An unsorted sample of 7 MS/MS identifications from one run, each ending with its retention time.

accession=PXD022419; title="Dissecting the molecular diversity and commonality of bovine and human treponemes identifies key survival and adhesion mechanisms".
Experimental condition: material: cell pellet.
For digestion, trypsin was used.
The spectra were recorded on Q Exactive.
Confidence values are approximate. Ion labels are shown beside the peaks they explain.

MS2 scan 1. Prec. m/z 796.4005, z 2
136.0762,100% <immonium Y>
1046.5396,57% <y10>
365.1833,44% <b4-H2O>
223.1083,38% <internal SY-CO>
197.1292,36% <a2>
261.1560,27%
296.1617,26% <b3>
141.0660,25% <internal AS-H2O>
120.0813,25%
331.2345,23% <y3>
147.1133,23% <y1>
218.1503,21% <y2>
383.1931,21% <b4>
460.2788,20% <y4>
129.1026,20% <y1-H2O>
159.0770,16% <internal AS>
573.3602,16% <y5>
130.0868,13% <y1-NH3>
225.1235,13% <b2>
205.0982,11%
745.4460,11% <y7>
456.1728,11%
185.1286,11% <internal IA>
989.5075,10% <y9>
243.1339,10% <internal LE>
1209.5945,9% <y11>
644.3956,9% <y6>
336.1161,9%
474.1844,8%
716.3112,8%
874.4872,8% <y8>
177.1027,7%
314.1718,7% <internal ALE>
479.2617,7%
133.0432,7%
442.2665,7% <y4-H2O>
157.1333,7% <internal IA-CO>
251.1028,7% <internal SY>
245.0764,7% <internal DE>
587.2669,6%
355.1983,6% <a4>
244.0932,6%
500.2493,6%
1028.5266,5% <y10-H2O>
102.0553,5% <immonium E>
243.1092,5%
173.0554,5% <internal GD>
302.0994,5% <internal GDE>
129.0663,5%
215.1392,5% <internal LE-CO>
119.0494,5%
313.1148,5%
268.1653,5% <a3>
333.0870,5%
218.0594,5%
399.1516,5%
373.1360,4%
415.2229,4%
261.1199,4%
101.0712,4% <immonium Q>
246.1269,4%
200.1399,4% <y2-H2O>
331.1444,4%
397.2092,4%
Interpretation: [Gln->pyro-Glu]-QIASYGDETALELAK - 99%
RT: 65.0 min

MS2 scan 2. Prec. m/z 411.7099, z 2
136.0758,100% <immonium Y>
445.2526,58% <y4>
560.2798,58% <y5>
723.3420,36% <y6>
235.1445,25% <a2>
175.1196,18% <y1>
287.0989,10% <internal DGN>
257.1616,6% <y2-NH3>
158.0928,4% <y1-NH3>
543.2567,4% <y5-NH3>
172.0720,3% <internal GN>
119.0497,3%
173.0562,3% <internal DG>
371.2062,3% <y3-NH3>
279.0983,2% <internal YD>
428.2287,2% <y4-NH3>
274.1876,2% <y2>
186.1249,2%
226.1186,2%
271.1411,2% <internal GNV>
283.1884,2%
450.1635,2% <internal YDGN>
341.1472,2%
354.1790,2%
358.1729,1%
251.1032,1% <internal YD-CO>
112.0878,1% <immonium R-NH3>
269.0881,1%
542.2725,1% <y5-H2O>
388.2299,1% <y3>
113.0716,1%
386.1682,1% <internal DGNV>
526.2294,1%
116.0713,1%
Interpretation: VYDGNVR - 99%
RT: 19.0 min

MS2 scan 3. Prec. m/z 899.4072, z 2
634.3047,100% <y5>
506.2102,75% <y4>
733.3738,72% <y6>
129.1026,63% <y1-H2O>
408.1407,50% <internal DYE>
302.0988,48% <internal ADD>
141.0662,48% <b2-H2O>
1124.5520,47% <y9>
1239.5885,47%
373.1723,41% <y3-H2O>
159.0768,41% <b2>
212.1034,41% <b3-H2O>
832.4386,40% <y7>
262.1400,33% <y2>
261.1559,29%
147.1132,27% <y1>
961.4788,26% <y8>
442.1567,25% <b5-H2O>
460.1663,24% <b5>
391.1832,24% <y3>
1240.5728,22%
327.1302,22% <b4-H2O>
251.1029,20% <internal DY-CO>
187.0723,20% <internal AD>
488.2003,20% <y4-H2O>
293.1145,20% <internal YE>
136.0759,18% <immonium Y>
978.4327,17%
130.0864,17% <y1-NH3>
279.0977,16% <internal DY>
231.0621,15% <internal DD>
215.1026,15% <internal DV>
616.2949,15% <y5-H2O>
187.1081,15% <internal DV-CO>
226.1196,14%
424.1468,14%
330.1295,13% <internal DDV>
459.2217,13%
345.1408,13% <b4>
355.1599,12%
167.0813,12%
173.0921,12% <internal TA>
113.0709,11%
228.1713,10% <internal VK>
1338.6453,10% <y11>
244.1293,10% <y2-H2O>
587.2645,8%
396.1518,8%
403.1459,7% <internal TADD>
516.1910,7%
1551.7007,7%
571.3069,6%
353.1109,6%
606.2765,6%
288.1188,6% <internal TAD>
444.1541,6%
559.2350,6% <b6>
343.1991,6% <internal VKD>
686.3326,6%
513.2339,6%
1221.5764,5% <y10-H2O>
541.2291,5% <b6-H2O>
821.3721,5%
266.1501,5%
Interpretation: GTADDVDYEVVKDEDK - 99%
RT: 35.7 min

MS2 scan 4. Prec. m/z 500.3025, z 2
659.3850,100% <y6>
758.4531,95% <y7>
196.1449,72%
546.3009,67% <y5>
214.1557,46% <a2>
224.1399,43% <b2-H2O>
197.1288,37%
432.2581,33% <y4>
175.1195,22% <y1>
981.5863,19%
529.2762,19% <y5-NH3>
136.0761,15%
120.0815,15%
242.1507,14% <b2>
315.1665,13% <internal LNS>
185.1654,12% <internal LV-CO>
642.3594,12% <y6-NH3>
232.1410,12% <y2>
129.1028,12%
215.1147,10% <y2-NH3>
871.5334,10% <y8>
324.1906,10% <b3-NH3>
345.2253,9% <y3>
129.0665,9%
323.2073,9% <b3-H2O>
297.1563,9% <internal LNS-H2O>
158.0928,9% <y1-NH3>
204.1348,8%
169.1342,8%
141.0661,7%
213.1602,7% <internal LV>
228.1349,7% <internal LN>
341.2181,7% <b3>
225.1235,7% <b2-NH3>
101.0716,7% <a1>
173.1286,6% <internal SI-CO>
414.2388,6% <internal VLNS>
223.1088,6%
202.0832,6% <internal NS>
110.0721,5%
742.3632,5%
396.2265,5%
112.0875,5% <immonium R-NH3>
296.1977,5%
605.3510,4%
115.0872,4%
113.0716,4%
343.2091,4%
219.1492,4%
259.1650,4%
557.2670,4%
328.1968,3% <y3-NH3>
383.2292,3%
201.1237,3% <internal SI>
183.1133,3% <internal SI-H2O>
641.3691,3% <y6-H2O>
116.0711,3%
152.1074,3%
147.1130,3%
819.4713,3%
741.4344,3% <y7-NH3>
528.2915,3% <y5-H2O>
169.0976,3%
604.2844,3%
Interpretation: QLVLNSIGR - 99%
RT: 40.8 min

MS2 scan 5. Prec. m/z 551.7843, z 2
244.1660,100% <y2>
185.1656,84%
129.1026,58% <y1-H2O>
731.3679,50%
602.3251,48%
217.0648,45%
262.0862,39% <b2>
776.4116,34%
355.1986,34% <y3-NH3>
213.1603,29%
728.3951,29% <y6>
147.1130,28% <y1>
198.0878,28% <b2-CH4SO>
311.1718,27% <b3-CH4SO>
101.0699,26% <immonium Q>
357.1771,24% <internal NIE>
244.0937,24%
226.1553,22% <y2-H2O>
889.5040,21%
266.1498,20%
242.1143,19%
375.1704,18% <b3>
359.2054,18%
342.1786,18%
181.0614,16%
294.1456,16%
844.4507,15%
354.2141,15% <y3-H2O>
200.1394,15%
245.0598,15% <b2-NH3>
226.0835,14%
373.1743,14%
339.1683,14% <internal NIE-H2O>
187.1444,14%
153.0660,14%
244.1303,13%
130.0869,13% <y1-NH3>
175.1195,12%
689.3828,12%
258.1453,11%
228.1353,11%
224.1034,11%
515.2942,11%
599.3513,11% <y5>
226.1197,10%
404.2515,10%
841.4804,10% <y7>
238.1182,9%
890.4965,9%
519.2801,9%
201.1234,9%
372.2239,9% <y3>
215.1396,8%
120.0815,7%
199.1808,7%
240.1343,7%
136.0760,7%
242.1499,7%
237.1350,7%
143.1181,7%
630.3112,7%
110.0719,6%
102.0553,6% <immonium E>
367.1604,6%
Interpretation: M[Oxidation]NIENIQPK - 99%
Probable second peptide in the scan: VIISGIDKEK, 2+, precursor 551.33. Ions: 213.1603 b2, 404.2515 y3, 519.2801 y4, 689.3828 y6, 776.4116 y7, 889.5040 y8
RT: 27.1 min

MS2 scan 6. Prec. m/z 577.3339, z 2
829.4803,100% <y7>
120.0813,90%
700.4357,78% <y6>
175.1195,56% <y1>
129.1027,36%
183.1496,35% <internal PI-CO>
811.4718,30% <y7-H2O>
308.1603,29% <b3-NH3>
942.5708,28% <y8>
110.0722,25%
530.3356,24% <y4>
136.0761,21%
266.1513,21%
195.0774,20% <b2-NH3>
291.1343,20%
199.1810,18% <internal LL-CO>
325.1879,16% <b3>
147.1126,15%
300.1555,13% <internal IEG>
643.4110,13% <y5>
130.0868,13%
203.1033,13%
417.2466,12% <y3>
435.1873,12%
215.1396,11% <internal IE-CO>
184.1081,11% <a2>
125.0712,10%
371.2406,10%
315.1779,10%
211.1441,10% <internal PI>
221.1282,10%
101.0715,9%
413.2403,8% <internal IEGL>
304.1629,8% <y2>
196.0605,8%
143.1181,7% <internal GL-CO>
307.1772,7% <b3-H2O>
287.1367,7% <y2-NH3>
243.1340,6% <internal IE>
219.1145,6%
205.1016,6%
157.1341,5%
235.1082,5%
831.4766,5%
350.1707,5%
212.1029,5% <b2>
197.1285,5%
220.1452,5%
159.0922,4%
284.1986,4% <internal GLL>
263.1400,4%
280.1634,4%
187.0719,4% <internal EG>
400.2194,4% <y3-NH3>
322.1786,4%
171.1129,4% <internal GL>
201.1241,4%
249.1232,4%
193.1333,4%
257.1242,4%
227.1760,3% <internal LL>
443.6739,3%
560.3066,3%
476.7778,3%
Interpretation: NPIEGLLIER - 99%
RT: 55.2 min

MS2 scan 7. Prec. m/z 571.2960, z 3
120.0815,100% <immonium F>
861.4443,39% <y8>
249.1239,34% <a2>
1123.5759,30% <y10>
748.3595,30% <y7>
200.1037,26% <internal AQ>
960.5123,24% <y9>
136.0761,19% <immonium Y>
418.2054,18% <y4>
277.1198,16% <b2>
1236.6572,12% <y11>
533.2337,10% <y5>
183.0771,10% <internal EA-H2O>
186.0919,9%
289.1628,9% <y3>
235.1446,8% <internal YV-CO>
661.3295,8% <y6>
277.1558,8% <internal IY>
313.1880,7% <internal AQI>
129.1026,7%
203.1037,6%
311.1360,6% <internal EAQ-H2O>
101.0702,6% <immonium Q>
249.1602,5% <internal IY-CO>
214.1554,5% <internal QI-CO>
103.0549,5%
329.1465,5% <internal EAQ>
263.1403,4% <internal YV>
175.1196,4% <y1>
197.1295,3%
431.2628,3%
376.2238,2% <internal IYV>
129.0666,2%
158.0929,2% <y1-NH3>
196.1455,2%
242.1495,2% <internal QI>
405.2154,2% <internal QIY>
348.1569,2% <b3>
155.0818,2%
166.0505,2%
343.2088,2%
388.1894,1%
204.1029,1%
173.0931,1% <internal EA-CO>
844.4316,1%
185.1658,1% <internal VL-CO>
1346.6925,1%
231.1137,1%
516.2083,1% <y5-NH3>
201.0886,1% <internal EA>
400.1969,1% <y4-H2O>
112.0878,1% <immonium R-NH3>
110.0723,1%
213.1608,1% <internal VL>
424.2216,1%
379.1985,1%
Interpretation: FEAQIYVLSKDEGGR - 99%
RT: 45.5 min